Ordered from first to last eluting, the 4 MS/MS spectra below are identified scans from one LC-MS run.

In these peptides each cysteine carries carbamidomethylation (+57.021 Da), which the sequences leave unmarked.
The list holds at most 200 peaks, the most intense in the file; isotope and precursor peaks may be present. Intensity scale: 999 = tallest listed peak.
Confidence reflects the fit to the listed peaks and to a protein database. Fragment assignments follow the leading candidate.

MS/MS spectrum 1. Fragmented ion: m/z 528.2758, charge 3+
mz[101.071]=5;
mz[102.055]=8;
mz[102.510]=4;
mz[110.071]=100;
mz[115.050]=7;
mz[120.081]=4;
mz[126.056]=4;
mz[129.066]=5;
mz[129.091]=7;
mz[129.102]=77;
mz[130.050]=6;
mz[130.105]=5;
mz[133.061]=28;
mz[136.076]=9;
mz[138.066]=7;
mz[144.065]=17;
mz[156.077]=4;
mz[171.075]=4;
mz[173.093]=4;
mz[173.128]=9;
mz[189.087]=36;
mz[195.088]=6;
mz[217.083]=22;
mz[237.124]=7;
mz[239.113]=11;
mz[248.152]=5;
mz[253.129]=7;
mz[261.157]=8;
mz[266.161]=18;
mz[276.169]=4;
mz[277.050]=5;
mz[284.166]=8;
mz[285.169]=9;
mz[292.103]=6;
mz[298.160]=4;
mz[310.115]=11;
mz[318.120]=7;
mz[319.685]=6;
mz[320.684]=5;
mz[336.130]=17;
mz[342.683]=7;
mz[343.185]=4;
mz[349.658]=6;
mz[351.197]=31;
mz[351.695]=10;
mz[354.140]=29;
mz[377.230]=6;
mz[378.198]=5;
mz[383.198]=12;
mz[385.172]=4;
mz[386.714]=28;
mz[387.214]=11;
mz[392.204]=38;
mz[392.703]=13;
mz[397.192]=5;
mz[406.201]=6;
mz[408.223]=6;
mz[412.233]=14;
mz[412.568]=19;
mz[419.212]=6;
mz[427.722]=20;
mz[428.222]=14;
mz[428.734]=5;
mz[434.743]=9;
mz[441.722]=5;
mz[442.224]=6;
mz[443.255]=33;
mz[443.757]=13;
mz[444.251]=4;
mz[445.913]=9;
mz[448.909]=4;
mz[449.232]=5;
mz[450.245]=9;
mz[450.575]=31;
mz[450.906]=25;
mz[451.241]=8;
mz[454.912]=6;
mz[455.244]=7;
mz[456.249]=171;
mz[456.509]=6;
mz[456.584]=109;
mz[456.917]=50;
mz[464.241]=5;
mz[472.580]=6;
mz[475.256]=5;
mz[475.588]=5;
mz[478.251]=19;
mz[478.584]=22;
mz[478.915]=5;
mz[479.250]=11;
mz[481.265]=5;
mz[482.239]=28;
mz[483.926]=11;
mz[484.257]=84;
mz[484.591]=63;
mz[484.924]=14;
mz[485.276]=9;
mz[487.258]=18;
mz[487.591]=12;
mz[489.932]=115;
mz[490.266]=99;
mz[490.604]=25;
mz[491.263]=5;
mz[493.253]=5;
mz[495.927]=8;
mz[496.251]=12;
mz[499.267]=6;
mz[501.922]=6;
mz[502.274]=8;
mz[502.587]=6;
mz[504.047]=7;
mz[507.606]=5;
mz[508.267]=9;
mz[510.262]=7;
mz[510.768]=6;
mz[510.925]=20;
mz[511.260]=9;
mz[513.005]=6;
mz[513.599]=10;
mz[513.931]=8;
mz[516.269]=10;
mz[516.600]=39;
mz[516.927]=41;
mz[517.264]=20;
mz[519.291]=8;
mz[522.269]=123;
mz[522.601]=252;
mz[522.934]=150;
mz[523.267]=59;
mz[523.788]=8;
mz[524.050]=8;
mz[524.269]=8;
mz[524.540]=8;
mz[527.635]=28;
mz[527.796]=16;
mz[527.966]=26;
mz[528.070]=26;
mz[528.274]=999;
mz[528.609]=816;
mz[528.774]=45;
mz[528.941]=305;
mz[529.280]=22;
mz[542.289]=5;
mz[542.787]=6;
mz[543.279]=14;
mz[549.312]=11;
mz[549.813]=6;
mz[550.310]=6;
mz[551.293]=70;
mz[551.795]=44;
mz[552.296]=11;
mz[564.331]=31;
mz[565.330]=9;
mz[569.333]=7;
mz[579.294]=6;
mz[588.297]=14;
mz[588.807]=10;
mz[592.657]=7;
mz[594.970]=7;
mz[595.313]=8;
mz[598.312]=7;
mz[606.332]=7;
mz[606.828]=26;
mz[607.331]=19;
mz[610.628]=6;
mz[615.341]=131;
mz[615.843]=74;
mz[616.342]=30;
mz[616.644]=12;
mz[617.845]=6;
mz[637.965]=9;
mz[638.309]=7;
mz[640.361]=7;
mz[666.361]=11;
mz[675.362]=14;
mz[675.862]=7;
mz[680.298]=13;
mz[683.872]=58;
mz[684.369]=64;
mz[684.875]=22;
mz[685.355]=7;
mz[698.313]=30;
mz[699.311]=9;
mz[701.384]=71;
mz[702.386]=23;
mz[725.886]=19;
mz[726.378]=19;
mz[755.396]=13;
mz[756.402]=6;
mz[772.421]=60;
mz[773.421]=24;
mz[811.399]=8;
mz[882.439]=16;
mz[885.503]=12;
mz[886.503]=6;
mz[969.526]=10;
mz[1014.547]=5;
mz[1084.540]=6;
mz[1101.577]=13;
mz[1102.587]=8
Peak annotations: 133.061 y1; 444.251 y4; 701.384 y7; 772.421 y8; 1101.577 y11; 129.066 b2; 482.239 b5; 595.313 b6; 811.399 b8; 882.439 b9; 115.050 y1-18; 217.083 y2-17; 684.369 y7-17; 755.396 y8-17; 1084.540 y11-17; 101.071 a2; 522.269 p-18^3; 522.601 p-17^3; 528.274 p^3; 102.055 immonium E; 522.934 p-17^3 isotope; 523.267 p-17^3 2nd isotope; 528.609 p^3 isotope; 528.941 p^3 2nd isotope; 529.280 p^3 3rd isotope; 702.386 y7 isotope; 756.402 y8-17 isotope; 773.421 y8 isotope; 1102.587 y11 isotope
Best hit: GAPQQLSEASVALPTN
Est. probability: 0.85
Runners-up: other (0.15)
Modifications: none | Formula: C67H111N19O25 | Matched intensity: 51% | Source protein: Intestine-specific homeobox (ISX, Q2M1V0) | Organism: Homo sapiens

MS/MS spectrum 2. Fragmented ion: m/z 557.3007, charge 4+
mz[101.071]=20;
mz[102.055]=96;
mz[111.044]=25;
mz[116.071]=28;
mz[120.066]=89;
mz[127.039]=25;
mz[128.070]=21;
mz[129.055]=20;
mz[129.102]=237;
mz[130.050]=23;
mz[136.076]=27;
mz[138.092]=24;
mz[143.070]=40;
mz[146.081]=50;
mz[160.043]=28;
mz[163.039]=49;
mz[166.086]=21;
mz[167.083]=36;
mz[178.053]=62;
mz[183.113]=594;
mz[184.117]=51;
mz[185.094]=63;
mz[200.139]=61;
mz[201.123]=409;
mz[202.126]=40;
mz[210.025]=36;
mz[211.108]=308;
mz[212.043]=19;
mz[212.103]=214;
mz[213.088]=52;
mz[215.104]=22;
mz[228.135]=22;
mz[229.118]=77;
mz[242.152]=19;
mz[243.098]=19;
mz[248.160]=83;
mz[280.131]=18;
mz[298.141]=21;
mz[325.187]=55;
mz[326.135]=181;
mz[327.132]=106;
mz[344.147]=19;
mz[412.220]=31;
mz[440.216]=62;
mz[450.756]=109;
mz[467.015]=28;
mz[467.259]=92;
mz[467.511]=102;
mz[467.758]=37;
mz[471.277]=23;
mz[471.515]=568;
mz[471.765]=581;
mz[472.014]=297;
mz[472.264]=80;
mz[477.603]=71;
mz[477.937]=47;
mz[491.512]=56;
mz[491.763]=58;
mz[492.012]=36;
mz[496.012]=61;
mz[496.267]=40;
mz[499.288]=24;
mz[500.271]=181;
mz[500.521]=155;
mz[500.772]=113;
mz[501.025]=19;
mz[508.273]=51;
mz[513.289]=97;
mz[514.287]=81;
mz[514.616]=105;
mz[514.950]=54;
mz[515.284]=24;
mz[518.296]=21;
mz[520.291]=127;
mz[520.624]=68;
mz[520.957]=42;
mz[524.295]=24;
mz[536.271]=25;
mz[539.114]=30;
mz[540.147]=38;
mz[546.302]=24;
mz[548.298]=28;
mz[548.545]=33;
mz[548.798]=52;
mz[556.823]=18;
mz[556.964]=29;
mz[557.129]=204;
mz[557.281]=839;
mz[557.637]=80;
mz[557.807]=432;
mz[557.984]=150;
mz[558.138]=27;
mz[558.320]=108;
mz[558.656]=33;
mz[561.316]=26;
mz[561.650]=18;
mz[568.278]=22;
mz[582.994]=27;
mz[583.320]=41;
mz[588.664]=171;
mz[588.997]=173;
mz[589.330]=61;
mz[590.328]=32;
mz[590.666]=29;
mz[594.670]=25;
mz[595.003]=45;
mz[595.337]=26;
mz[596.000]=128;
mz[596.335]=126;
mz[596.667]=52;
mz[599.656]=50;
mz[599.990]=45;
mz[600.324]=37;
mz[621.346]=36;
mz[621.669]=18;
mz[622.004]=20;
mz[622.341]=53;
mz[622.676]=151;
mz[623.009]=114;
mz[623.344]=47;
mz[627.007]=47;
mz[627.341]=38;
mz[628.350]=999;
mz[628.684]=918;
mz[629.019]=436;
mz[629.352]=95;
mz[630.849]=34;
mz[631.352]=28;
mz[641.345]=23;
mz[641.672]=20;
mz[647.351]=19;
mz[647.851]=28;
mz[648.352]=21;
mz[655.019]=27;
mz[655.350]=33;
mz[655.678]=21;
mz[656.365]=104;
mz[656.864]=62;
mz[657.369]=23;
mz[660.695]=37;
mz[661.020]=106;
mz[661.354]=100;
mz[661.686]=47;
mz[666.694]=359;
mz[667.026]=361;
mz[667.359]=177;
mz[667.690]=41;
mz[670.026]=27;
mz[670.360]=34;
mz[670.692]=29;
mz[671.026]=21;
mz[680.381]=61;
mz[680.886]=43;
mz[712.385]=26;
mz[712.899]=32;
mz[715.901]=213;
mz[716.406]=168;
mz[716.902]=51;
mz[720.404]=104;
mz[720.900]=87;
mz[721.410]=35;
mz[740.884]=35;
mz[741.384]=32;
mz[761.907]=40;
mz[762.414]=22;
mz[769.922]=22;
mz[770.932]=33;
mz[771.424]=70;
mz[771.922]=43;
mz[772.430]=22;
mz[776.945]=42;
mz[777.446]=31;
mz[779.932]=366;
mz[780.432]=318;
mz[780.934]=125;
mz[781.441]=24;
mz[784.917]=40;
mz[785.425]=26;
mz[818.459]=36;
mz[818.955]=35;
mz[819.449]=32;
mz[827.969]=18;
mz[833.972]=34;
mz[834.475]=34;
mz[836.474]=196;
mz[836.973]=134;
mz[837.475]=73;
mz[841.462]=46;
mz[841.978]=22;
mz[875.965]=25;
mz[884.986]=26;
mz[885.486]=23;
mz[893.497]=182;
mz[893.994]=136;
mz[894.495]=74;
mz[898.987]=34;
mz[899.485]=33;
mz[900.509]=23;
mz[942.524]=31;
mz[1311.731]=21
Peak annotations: 120.066 y1; 248.160 y2; 630.849 y10^2; 680.381 y11^2; 715.901 y12^2; 477.603 y12^3; 779.932 y13^2; 520.291 y13^3; 836.474 y14^2; 893.497 y15^2; 596.000 y15^3; 628.350 y16^3; 471.515 y16^4; 666.694 y17^3; 500.271 y17^4; 229.118 b2; 344.147 b3; 116.071 y2-17^2; 622.341 y10-17^2; 770.932 y13-18^2; 771.424 y13-17^2; 884.986 y15-17^2; 211.108 b2-18; 326.135 b3-18; 102.055 a1; 201.123 a2; 185.094 internal DP-28; 200.139 internal NI-28; 212.103 internal PN; 213.088 internal DP; 215.104 internal VD; 228.135 internal NI; 242.152 internal IQ; 325.187 internal PNI; 327.132 internal DPN; 440.216 internal DPNI; 499.288 internal KEQI; 101.071 immonium Q; 202.126 a2 isotope; 471.765 y16^4 isotope; 472.014 y16^4 2nd isotope; 472.264 y16^4 3rd isotope; 477.937 y12^3 isotope; 500.521 y17^4 isotope; 500.772 y17^4 2nd isotope; 501.025 y17^4 3rd isotope; 520.624 y13^3 isotope; 520.957 y13^3 2nd isotope; 596.335 y15^3 isotope; 596.667 y15^3 2nd isotope; 628.684 y16^3 isotope; 629.019 y16^3 2nd isotope; 629.352 y16^3 3rd isotope; 631.352 y10^2 isotope; 667.026 y17^3 isotope; 667.359 y17^3 2nd isotope; 667.690 y17^3 3rd isotope; 680.886 y11^2 isotope; 716.406 y12^2 isotope; 716.902 y12^2 2nd isotope; 771.922 y13-17^2 isotope; 772.430 y13-17^2 2nd isotope; 780.432 y13^2 isotope; 780.934 y13^2 2nd isotope; 781.441 y13^2 3rd isotope; 836.973 y14^2 isotope; 837.475 y14^2 2nd isotope; 885.486 y15-17^2 isotope; 893.994 y15^2 isotope; 894.495 y15^2 2nd isotope
Best hit: EVDPNIQAVRTQEKEQIKT
Est. probability: 0.99
Modifications: none | Formula: C94H160N28O34 | Matched intensity: 58% | Source protein: Keratin, type II cytoskeletal 8 (KRT8, P05787) | Organism: Homo sapiens

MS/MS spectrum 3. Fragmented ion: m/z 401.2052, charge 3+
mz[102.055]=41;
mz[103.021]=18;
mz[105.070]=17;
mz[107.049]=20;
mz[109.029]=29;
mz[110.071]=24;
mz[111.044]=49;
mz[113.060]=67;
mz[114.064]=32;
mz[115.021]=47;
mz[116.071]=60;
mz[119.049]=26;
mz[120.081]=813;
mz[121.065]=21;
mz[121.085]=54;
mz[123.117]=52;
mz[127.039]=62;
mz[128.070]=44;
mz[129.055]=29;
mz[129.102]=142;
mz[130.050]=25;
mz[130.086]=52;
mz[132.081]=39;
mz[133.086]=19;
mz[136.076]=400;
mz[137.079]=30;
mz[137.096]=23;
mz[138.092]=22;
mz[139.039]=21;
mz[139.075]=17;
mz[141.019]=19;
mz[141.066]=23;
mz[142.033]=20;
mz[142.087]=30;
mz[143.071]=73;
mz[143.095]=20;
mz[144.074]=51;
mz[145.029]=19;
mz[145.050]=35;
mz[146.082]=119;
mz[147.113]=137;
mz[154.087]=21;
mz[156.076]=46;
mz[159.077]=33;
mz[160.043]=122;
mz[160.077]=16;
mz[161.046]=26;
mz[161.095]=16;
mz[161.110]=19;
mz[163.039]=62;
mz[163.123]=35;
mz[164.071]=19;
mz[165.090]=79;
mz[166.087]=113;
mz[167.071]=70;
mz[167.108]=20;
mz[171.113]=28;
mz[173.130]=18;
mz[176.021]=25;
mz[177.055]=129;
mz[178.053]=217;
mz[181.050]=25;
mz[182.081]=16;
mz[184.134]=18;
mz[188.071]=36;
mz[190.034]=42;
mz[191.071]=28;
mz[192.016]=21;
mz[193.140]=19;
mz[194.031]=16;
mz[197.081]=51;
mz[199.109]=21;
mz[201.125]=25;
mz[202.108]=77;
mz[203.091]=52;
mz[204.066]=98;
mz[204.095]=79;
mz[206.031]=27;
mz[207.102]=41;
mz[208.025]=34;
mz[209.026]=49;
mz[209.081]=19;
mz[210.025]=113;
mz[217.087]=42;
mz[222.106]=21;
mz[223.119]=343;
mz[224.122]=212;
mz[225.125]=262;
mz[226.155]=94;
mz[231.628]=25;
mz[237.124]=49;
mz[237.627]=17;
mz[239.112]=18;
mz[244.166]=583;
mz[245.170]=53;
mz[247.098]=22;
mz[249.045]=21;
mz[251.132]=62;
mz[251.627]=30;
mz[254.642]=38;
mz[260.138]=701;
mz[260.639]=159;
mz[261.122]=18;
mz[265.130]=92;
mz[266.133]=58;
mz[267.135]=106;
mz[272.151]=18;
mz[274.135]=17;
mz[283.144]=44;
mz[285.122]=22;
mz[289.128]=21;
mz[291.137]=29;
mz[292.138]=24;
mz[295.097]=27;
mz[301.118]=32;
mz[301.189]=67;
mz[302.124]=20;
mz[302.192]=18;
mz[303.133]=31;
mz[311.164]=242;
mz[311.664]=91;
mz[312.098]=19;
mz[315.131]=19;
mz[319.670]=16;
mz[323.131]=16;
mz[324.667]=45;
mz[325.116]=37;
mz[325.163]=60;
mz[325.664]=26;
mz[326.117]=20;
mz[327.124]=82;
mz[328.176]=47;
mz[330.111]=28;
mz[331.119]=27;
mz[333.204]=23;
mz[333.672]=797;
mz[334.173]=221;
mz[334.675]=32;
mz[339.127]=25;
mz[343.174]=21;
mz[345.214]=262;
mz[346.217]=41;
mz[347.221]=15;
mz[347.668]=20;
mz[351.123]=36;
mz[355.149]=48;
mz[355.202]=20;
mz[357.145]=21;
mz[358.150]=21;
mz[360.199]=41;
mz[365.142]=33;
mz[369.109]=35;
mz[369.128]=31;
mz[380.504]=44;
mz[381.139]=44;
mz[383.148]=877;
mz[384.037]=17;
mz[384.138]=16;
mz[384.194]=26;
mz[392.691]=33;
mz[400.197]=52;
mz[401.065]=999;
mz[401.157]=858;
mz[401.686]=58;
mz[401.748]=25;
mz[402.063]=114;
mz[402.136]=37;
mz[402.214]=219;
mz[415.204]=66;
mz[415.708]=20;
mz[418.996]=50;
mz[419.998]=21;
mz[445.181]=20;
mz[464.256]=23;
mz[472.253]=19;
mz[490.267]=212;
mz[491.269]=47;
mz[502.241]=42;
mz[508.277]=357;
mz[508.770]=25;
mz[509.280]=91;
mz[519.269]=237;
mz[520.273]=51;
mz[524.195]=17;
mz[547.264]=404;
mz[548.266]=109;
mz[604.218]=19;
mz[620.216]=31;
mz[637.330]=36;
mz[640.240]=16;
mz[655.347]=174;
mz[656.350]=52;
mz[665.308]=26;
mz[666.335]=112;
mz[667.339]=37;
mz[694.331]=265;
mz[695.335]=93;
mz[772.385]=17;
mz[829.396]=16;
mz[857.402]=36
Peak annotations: 147.113 y1; 244.166 y2; 345.214 y3; 508.277 y4; 254.642 y4^2; 655.347 y5; 328.176 y5^2; 343.174 b3; 547.264 b5; 274.135 b5^2; 694.331 b6; 347.668 b6^2; 857.402 b7; 129.102 y1-18; 130.086 y1-17; 226.155 y2-18; 490.267 y4-18; 637.330 y5-18; 325.163 b3-18; 265.130 b5-18^2; 159.077 a2; 519.269 a5; 666.335 a6; 829.396 a7; 102.055 immonium E; 120.081 immonium F; 136.076 immonium Y; 121.085 immonium F isotope; 137.079 immonium Y isotope; 245.170 y2 isotope; 346.217 y3 isotope; 347.221 y3 2nd isotope; 491.269 y4-18 isotope; 509.280 y4 isotope; 520.273 a5 isotope; 548.266 b5 isotope; 656.350 y5 isotope; 667.339 a6 isotope; 695.335 b6 isotope
Best hit: GERGFFYTPK
Est. probability: 0.99
Modifications: none | Formula: C57H80N14O15 | Matched intensity: 32%

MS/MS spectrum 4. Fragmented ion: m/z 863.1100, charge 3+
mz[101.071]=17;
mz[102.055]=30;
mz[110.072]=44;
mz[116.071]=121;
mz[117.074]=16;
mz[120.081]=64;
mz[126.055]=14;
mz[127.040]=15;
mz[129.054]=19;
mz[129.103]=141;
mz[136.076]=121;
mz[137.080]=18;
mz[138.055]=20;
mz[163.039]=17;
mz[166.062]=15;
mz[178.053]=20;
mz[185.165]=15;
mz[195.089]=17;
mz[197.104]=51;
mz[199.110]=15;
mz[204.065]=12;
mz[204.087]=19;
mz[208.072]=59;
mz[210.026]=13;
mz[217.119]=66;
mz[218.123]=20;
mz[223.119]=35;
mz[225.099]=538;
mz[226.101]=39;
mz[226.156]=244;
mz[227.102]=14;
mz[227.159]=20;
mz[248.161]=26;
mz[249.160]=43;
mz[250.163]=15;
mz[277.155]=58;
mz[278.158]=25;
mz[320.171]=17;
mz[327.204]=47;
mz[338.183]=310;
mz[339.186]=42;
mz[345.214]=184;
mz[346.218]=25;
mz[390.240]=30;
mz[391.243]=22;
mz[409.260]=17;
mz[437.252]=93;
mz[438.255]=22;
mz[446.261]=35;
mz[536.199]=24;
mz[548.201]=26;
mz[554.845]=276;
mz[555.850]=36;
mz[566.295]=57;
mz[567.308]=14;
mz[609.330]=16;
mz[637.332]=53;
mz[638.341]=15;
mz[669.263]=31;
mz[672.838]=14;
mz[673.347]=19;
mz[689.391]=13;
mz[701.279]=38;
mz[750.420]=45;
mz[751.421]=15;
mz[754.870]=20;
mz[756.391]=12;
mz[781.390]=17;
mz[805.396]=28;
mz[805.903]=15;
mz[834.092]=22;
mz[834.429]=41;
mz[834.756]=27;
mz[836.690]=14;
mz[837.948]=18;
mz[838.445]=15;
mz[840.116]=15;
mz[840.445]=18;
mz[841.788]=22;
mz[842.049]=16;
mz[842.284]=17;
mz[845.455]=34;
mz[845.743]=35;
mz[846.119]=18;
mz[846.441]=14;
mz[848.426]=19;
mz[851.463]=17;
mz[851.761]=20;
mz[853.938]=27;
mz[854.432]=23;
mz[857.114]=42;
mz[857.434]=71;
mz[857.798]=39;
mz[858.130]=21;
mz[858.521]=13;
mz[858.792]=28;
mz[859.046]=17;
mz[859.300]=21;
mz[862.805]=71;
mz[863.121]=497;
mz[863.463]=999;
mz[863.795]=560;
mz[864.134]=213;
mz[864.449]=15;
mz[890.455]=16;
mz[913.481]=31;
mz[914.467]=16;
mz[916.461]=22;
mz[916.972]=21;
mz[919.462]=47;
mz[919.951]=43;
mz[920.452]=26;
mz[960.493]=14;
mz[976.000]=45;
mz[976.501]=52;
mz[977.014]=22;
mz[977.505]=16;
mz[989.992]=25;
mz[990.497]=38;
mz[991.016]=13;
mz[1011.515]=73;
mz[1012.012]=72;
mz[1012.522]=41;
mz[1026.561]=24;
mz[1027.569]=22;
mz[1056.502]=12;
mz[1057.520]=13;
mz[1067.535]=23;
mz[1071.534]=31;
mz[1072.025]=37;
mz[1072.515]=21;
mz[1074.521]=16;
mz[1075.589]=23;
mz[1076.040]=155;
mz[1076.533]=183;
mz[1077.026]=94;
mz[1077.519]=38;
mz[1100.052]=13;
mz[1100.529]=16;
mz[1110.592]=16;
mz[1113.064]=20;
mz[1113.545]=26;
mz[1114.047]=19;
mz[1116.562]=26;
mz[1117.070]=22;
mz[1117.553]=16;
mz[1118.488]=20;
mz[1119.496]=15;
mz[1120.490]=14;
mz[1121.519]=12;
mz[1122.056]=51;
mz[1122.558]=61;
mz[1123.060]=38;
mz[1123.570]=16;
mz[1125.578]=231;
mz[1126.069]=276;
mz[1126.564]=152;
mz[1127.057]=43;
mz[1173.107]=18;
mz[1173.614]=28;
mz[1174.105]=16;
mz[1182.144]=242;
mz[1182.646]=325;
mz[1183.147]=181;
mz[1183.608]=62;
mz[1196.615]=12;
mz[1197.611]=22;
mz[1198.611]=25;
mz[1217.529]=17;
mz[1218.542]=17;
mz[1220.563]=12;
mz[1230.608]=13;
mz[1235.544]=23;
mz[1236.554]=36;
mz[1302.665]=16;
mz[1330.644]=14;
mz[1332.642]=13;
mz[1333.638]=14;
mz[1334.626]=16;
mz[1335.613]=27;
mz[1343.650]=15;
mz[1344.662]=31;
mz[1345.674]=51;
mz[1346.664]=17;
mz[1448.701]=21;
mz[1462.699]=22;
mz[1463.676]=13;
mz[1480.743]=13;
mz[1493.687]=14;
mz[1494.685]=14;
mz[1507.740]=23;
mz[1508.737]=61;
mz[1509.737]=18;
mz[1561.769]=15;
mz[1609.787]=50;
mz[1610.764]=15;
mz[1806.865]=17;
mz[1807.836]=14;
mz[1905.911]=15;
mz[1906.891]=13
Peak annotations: 248.161 y2; 345.214 y3; 446.261 y4; 609.330 y5; 756.391 y6; 960.493 y8; 1302.665 y11; 1462.699 y12; 1561.769 y13; 781.390 y13^2; 919.462 y15^2; 976.000 y16^2; 1011.515 y17^2; 1076.040 y18^2; 1125.578 y19^2; 834.092 y21^3; 225.099 b2; 338.183 b3; 437.252 b4; 566.295 b5; 637.332 b6; 750.420 b7; 913.481 b8; 1026.561 b9; 916.461 b16^2; 989.992 b17^2; 1071.534 b18^2; 1122.056 b19^2; 102.055 y1-18; 116.071 y2-17^2; 327.204 y3-18; 1067.535 y18-17^2; 1116.562 y19-18^2; 1173.107 y20-18^2; 1173.614 y20-17^2; 320.171 b3-18; 1609.787 b14-18; 834.429 b15-17^2; 1113.064 b19-18^2; 1113.545 b19-17^2; 197.104 a2; 409.260 a4; 857.114 p-18^3; 857.434 p-17^3; 199.110 internal TP; 226.156 internal PK; 249.160 internal LY-28; 277.155 internal LY; 390.240 internal LYL; 110.072 immonium H; 120.081 immonium F; 136.076 immonium Y; 137.080 immonium Y isotope; 226.101 b2 isotope; 227.102 b2 2nd isotope; 227.159 internal PK isotope; 250.163 internal LY-28 isotope; 278.158 internal LY isotope; 339.186 b3 isotope; 346.218 y3 isotope; 438.255 b4 isotope; 638.341 b6 isotope; 751.421 b7 isotope; 976.501 y16^2 isotope; 990.497 b17^2 isotope; 1012.012 y17^2 isotope; 1012.522 y17^2 2nd isotope; 1027.569 b9 isotope; 1076.533 y18^2 isotope; 1077.026 y18^2 2nd isotope; 1077.519 y18^2 3rd isotope; 1114.047 b19-17^2 isotope; 1117.070 y19-18^2 isotope; 1122.558 b19^2 isotope; 1123.060 b19^2 2nd isotope; 1123.570 b19^2 3rd isotope; 1174.105 y20-17^2 isotope
Best hit: SHLVEALYLVCGERGFFYTPKT
Est. probability: 0.99
Modifications: only the fixed ones | Formula: C120H179N29O33S | Matched intensity: 41%

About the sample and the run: The sample comes from Homo sapiens. Sample conditions: genotype: CPE knockout. The workflow contained no protease digestion step. Tandem mass spectra were obtained on Orbitrap Exploris 480.